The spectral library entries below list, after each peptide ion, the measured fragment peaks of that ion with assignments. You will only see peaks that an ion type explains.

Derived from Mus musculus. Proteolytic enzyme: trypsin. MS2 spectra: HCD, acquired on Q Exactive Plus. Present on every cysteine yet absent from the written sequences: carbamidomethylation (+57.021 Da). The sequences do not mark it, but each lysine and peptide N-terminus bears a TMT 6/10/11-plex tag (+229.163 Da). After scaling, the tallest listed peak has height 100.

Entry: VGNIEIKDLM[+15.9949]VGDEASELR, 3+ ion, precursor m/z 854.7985
102.0552;4 immonium E
112.0871;2 immonium R-NH3
158.0921;7 y1-NH3
175.1186;33 y1
230.1697;58 cleaved tag
271.1757;5 y2-NH3
288.2023;35 y2
301.2429;15 a1
329.2379;13 b1
386.2592;4 b2
500.3018;9 b3
575.3137;9 y5
585.3915;5 a4
606.8879;6 b7(2+)
613.3857;5 b4
664.4013;32 b8(2+)
686.3454;2 y6-H2O
704.3555;20 y6
720.9432;8 b9(2+)
742.4299;15 b5
794.4626;3 b10(2+)
833.4645;51 precursor-CH4SO(3+)
833.7991;100 precursor-CH4SO(3+) M+1
848.7942;2 precursor-H2O(3+)
849.1287;5 precursor-NH3(3+)
876.4017;7 y8
975.4708;5 y9
1058.5094;5 y10-CH4SO
1286.6211;3 y12-CH4SO
ID confidence: high

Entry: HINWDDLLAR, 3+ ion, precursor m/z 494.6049
110.0713;8 immonium H
112.0869;3 immonium R-NH3
158.0918;8 y1-NH3
159.0912;62 immonium W
175.1184;38 y1
184.1176;8 b1(2+)
201.1227;9 internal DL-CO
228.1337;3 internal IN
229.1174;6 internal DL
229.1287;11 y2-NH3
230.1695;58 cleaved tag
246.1552;14 y2
297.6806;22 b3(2+)
339.2331;21 a1
342.2153;4 y3-NH3
344.1439;6 internal DDL
359.2386;20 y3
367.2282;100 b1
382.2065;6 b4-NH3(2+)
439.7200;5 b5-NH3(2+)
452.3169;5 a2
472.3228;35 y4
480.3116;22 b2
488.9289;4 precursor-NH3(3+)
497.2336;6 b6-NH3(2+)
566.3584;4 a3
587.3492;29 y5
594.3544;23 b3
702.3752;24 y6
888.4553;7 y7
ID confidence: high

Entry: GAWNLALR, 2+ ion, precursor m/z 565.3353
112.0867;4 immonium R-NH3
157.1328;4 internal LA-CO
158.0915;22 y1-NH3
159.0906;20 immonium W
175.1181;100 y1
185.1275;7 internal LA
228.1336;4 internal NL
230.1690;49 cleaved tag
259.1953;2 a1
271.1751;18 y2-NH3
287.1901;12 b1
288.2018;4 y2
299.1697;8 internal NLA
301.1281;2 internal WN
330.2325;4 a2
358.2271;23 b2
359.2371;2 y3
455.2967;3 y4-NH3
472.3222;2 y4
516.3102;7 a3
544.3063;11 b3
569.3365;3 y5-NH3
586.3663;3 y5
630.3544;7 a4
658.3480;64 b4
743.4363;11 a5
771.4318;30 b5
814.4714;10 a6
842.4666;33 b6
955.5435;3 b7
ID confidence: high

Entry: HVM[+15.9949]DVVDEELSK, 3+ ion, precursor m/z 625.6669
102.0552;8 immonium E
110.0714;5 immonium H
187.1072;9 internal DV-CO
215.1023;7 internal DV
217.0813;8 internal DE-CO
230.1695;35 cleaved tag
233.6517;5 b2(2+)
241.0812;4 internal EE-H2O
245.0761;14 internal DE
259.0918;5 internal EE
263.0689;6 internal M[+15.9949]D
307.1690;20 b3(2+)
339.2330;5 a1
356.1078;3 internal DEE-H2O
362.1369;4 internal VM[+15.9949]D
364.6826;100 b4(2+)
367.2280;27 b1
374.1183;6 internal DEE
376.2746;39 y1
414.2167;23 b5(2+)
438.3024;4 a2
463.3065;81 y2
466.2965;21 b2
521.2643;17 b7(2+)
549.3345;3 b3-CH4SO
576.3904;30 y3
613.3320;6 b3
664.3599;20 b4-CH4SO
687.4214;4 y4-H2O
705.4326;11 y4
728.3576;24 b4
763.4275;6 b5-CH4SO
816.4636;3 y5-H2O
827.4262;12 b5
834.4738;6 y5
862.4938;3 b6-CH4SO
926.4931;5 b6
949.5016;11 y6
977.5231;4 b7-CH4SO
1041.5182;4 b7
1048.5686;3 y7
ID confidence: high

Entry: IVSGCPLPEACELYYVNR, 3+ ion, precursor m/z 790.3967
133.0427;22 immonium C(cam)
136.0753;15 immonium Y
158.0919;5 y1-NH3
175.1184;26 y1
183.1487;38 internal PL-CO
199.1071;20 internal PE-CO
211.1434;4 internal PL
227.1018;39 internal PE
230.1694;43 cleaved tag
232.0740;6 internal AC
272.1343;11 y2-NH3
277.1537;3 internal LY
289.1608;10 y2
290.0794;9 internal CE
298.1387;24 internal PEA
315.2584;16 a1
327.1324;4 internal YY
343.2531;38 b1
361.1158;7 internal EAC
388.2287;9 y3
403.1633;7 internal CEL
442.3213;28 b2
458.1677;5 internal PEAC
511.3431;4 b3-H2O
529.3531;21 b3
551.2917;16 y4
568.3636;4 b4-H2O
586.3748;29 b4
587.2104;7 internal PEACE
700.2940;5 internal PEACEL
714.3546;18 y5
718.4096;41 a5
746.4041;100 b5
827.4380;13 y6
843.4545;4 b6
928.5447;11 a7
956.5491;22 b7
1116.5089;12 y8
1187.5477;16 y9
1316.5911;6 y10
1413.6422;39 y11
ID confidence: high

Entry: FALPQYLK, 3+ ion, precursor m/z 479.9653
136.0752;63 immonium Y
198.1231;5 internal PQ-CO
226.1176;27 internal PQ
230.1693;29 cleaved tag
349.2419;6 a1
359.2486;1 y1-NH3
376.2741;67 y1
377.2370;26 b1
389.1800;2 internal PQY
420.2791;13 a2
430.7558;4 y5-NH3(2+)
448.2740;84 b2
489.3578;50 y2
533.3630;15 a3
561.3577;100 b3
652.4206;30 y3
658.4097;2 b4
758.4714;5 a5
763.4520;11 y4-NH3
780.4784;3 y4
786.4668;18 b5
ID confidence: high